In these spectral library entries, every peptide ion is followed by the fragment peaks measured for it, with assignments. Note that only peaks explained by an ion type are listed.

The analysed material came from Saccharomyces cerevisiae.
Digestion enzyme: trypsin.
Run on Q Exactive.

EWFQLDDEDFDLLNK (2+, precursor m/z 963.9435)
147.113 23 y1
159.091 11 imm(W)
200.139 100 internal-LN-CO
228.134 53 internal-LN
244.129 12 y2-NH3
245.077 10 internal-DE
261.156 50 y2
276.134 77 internal-FQ
288.136 47 a2
298.117 61 b2-H2O
316.129 62 b2
374.239 22 y3
445.188 30 b3-H2O
462.212 10 internal-WFQ
463.202 10 b3
487.323 38 y4
491.214 7 internal-DFDL
602.349 11 y5
749.416 29 y6
864.444 10 y7
993.501 17 y8
1108.516 29 y9
1223.532 61 y10
1336.631 67 y11
1447.664 27 y12-NH3
1611.761 13 y13
Confidence: firm, 99%

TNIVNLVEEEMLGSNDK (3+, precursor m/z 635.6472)
147.112 9 y1
185.164 6 internal-IV-CO
200.139 6 internal-NI-CO
213.159 3 internal-IV
214.117 6 internal-VN
216.097 37 b2
217.134 9 internal-ML-CO
228.134 10 internal-NI
230.077 3 internal-ND
231.097 7 internal-EE-CO
241.080 12 internal-EE-H2O
244.128 3 y2-H2O
245.129 6 internal-ML
259.092 20 internal-EE
262.139 13 y2
301.187 22 a3
327.201 17 internal-NIV
329.180 17 b3
359.155 7 y3-NH3
370.123 7 internal-EEE-H2O
374.129 6 internal-GSND
376.183 12 y3
388.133 7 internal-EEE
428.250 7 b4
463.213 20 y4
502.225 9 y5-H2O
503.210 6 y5-NH3
520.234 100 y5
525.265 8 b5-NH3
542.291 11 b5
616.294 3 y6-NH3
633.318 52 y6
637.368 3 b6-H2O
638.351 19 b6-NH3
655.375 29 b6
737.413 8 b7-NH3
754.445 10 b7
764.357 34 y7
866.464 7 b8-NH3
875.395 6 y8-H2O
883.487 4 b8
893.399 14 y8
1022.441 12 y9
1133.474 3 y10-H2O
1151.487 21 y10
Confidence: firm, 99%

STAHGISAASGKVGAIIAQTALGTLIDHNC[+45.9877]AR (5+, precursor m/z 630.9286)
242.149 14 internal-GAI
254.149 23 internal-ISA-H2O
272.159 18 internal-ISA
283.139 25 internal-AQT-H2O
301.151 9 internal-AQT
323.630 10 y5++
341.218 10 internal-VGAI
395.152 10 y3
397.179 16 b4
437.685 13 y7++
454.203 15 b5
494.227 16 y8++
509.196 21 y4
544.748 13 y9++
564.256 15 y10-H2O++
567.287 40 b6
573.261 74 y10++
575.308 9 b13-H2O++
584.309 9 b13++
620.797 10 y11-H2O++
646.253 72 y5
648.338 43 b15++
654.318 16 b7
665.322 41 y12++
695.873 13 b16-H2O++
704.879 100 b16++
706.841 14 y13-H2O++
707.344 22 b8-H2O
715.845 45 y13++
725.354 21 b8
761.279 88 y6
761.421 42 b17++
770.870 10 y14-H2O++
771.361 24 y14-NH3++
796.393 50 b9
796.940 13 b18++
815.389 9 y15++
865.419 10 b10-H2O
874.364 65 y7
883.424 27 b10
922.441 9 b11-H2O
940.441 14 b11
987.445 39 y8
1068.543 16 b12
1088.495 16 y9
1145.515 55 y10
1258.593 19 y11
Confidence: firm, 99%

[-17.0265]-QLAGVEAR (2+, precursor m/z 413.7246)
72.081 55 imm(V)
84.044 8 a1
86.097 45 imm(L/I)
101.071 6 imm(Q)
102.055 2 imm(E)
112.087 1 imm(R-NH3)
129.065 14 internal-AG
129.102 28 internal-GV-CO
157.096 8 internal-GV
157.133 2 internal-LA-CO
158.091 6 y1-NH3
175.118 26 y1
185.128 2 internal-LA
197.128 40 a2
225.122 12 b2
228.134 5 internal-AGV
229.129 2 y2-NH3
237.636 7 y4++
246.155 55 y2
268.164 13 a3
286.139 1 internal-GVE
296.159 46 b3
301.665 2 y6++
325.186 2 a4
353.180 25 b4
357.187 8 y3-H2O
358.170 2 y3-NH3
375.197 100 y3
404.717 1 precursor-H2O++
474.265 30 y4
531.286 87 y5
602.321 30 y6
Confidence: firm, 99%